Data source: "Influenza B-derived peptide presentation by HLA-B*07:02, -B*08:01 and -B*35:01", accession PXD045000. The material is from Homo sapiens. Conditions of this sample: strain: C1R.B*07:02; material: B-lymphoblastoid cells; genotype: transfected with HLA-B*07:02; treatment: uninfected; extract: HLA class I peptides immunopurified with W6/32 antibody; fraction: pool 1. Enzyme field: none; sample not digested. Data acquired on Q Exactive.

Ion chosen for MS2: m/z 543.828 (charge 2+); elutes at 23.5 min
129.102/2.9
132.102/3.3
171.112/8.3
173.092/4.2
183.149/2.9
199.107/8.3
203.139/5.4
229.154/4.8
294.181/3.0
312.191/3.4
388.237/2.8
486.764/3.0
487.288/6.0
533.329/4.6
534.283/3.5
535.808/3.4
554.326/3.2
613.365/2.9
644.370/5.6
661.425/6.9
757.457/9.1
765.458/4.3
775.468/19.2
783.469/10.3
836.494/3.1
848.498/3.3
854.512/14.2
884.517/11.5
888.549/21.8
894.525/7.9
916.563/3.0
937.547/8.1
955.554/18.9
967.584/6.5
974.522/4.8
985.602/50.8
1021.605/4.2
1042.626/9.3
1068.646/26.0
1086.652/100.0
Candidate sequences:
#1 TPLNKTKTAL | 99%
Modifications: none
Formula: C48H87N13O15
Explained intensity: 74%
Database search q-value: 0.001
Species: Homo sapiens
Precursor neutral mass: 1085.641 Da
Fragment matches:
- y1, 132.102
- a2, 171.112
- internal-TA, 173.092
- b2, 199.107
- y2, 203.139
- b3-H2O, 294.181
- b3, 312.191
- y7^2, 388.237
- y5, 533.329
- b5, 554.326
- y6, 661.425
- y7-H2O, 757.457
- b7-H2O, 765.458
- y7, 775.468
- b7, 783.469
- b8, 884.517
- y8, 888.549
- b9-H2O, 937.547
- b9, 955.554
- y9-H2O, 967.584
- y9, 985.602
- precursor, 1086.652